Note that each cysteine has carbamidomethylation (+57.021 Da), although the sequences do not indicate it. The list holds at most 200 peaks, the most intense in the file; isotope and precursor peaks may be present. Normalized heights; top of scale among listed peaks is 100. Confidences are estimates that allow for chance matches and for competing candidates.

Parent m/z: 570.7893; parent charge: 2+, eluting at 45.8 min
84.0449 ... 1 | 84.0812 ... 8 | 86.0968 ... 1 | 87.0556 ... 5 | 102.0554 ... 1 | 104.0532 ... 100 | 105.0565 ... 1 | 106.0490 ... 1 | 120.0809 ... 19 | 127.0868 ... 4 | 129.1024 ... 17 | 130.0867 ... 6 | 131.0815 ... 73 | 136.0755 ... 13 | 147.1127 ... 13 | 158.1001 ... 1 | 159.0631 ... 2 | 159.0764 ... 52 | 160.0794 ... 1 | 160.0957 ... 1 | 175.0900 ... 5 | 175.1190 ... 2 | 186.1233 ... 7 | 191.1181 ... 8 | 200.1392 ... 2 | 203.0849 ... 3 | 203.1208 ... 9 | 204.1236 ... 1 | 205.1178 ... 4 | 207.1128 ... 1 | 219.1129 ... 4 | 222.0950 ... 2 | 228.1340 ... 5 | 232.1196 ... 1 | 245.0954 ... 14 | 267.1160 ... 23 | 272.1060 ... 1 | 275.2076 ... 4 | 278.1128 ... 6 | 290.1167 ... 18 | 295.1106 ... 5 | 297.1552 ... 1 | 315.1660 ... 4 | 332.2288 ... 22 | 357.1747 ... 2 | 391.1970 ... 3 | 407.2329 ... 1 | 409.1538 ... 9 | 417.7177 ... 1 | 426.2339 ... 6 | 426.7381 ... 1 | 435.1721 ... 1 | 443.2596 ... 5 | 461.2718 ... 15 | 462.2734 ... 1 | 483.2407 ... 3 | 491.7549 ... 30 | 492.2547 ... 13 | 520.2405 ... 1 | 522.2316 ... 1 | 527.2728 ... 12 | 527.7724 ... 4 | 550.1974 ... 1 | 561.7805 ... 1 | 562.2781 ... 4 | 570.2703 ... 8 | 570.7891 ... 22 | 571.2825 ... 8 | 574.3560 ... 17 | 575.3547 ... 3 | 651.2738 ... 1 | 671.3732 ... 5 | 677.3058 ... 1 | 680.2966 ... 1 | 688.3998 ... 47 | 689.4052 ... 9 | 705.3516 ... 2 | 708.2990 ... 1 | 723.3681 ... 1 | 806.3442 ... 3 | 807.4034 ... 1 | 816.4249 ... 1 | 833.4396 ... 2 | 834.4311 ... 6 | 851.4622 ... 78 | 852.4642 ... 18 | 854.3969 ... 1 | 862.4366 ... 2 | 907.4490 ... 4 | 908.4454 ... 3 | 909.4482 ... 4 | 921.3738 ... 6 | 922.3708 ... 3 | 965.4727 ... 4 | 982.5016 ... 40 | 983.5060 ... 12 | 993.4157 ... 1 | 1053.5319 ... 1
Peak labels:
147.1127	y1 +K
275.2076	y2 +K
332.2288	y3 +G
461.2718	y4 +E
574.3560	y5 +L
688.3998	y6 +N
851.4622	y7 +Y
426.2339	y7++
982.5016	y8 +M
491.7549	y8++
1053.5319	y9 +A
527.2728	y9++
159.0764	b2 +SA
290.1167	b3 +M
129.1024	y1-H2O
130.0867	y1-NH3
443.2596	y4-H2O
671.3732	y6-NH3
834.4311	y7-NH3
417.7177	y7-NH3++
965.4727	y8-NH3
483.2407	y8-NH3++
272.1060	b3-H2O
435.1721	b4-H2O
550.1974	b5-NH3
131.0815	a2
561.7805	precursor-H2O++
562.2781	precursor-NH3++
570.7891	precursor++
175.0900	internal AM-CO
186.1233	internal GK
200.1392	internal NL-CO
203.0849	internal AM
228.1340	internal NL
267.1160	internal MY-CO
278.1128	internal YN
295.1106	internal MY
297.1552	internal EGK-H2O
315.1660	internal EGK
357.1747	internal NLE
391.1970	internal YNL
409.1538	internal MYN
520.2405	internal YNLE
84.0449	Imm-E-H2O
84.0812	Imm-K-NH3
86.0968	Imm-L/I
87.0556	Imm-N
102.0554	Imm-E
104.0532	Imm-M
136.0755	Imm-Y
105.0565	Imm-M 13C
160.0794	b2 13C
426.7381	y7++ 13C
462.2734	y4 13C
492.2547	y8++ 13C
527.7724	y9++ 13C
575.3547	y5 13C
689.4052	y6 13C
852.4642	y7 13C
983.5060	y8 13C
Ranking:
* SAMYNLEGKK	secure, 99%
Chemical formula: C49H81N13O16S
Intensity explained: 86%
Cleavages seen: 9 of 9
Residues the ladder does not order: none

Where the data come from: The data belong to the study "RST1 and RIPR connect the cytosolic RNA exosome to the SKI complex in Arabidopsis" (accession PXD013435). The sample under study is from Arabidopsis thaliana. Digestion was done with trypsin. Acquisition was done on Q Exactive.